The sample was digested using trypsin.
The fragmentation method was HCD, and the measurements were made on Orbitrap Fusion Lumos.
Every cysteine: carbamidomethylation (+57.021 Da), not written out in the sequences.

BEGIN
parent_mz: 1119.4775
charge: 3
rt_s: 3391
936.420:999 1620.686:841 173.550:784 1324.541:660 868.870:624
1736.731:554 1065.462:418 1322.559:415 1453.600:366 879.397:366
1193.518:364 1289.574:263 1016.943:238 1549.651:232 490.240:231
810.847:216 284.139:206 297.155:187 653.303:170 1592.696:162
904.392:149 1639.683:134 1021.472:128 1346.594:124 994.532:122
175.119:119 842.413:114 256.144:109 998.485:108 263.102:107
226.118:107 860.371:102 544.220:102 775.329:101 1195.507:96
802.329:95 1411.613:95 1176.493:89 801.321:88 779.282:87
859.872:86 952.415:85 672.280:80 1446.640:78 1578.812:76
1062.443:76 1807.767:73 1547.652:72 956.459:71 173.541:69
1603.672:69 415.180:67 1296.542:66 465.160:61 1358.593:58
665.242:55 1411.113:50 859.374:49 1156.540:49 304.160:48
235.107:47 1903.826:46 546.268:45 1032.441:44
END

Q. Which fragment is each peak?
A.
mz,ion
175.119,y1
304.160,y2
490.240,y3
653.303,y4
879.397,y6
936.420,y7
1065.462,y8
1193.518,y9
1322.559,y10
1453.600,y11
1639.683,y12
1736.731,y13
868.870,y13^2
1807.767,y14
904.392,y14^2
1016.943,y16^2
1289.574,y20^2
1346.594,y21^2
1411.113,y22^2
1446.640,y23^2
1547.652,y25^2
263.102,b2
465.160,b4
665.242,b6
779.282,b7
1032.441,b9
1195.507,b10
1324.541,b11
1549.651,b13
775.329,b13^2
1620.686,b14
810.847,b14^2
859.374,b15^2
1903.826,b16
952.415,b16^2
1176.493,y9-NH3
859.872,y13-H2O^2
1603.672,b14-NH3
802.329,b14-NH3^2
235.107,a2
1296.542,a11
1592.696,a14
226.118,internal PQ
256.144,internal PW-CO
284.139,internal PW
297.155,internal PQA
415.180,internal PWM
544.220,internal PWME
546.268,internal PRYE
672.280,internal PWMEQ
801.321,internal PWMEQE
860.371,y13-H2O^2 13C
1411.613,y22^2 13C

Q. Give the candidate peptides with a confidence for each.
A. FDSDAENPRYEPQAPWMEQEGPEYWER
Confidence in the match: very high, 99%
Also possible: none found

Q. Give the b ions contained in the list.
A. b2, b4, b6, b7, b9, b10, b11, b13, b14, b15 and b16.